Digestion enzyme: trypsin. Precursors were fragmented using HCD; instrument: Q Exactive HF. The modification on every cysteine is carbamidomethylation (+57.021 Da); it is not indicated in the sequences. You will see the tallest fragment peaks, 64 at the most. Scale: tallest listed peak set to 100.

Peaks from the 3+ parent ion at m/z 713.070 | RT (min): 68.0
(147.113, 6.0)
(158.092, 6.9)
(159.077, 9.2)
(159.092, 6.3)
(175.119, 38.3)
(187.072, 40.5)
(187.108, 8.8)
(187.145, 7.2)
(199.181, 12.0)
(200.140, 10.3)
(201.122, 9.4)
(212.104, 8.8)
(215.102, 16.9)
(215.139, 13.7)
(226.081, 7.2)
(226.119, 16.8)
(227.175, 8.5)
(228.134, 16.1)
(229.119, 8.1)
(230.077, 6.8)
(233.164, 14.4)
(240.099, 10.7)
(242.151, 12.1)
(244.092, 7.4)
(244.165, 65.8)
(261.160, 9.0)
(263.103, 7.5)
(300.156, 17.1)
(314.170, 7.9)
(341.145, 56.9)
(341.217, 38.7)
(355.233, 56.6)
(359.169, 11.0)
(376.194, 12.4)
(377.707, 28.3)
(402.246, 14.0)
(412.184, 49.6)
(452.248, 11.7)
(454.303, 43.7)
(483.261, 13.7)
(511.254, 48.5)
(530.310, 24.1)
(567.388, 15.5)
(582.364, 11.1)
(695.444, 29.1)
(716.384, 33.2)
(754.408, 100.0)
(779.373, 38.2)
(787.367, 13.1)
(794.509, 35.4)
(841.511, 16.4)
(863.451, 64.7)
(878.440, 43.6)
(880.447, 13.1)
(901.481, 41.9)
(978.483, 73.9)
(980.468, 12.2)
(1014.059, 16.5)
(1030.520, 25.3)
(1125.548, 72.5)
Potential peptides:
1) IIQVIGAVVDVEFPQDAVPK (prob. 0.99)
Formula: C99H161N23O29 | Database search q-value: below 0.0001 | Order not shown by the fragments: G6-A7, V9-V11, P14-V18
Interpreted peaks:
mz,ion
147.113,y1
244.165,y2
754.408,y7
377.707,y7^2+
901.481,y8
1030.520,y9
227.175,b2
355.233,b3
454.303,b4
567.388,b5
695.444,b7
794.509,b8
199.181,a2
228.134,int. GAV
242.151,int. IGA
314.170,int. VVD
341.145,int. PQD
341.217,int. IQV
412.184,int. PQDA
511.254,int. PQDAV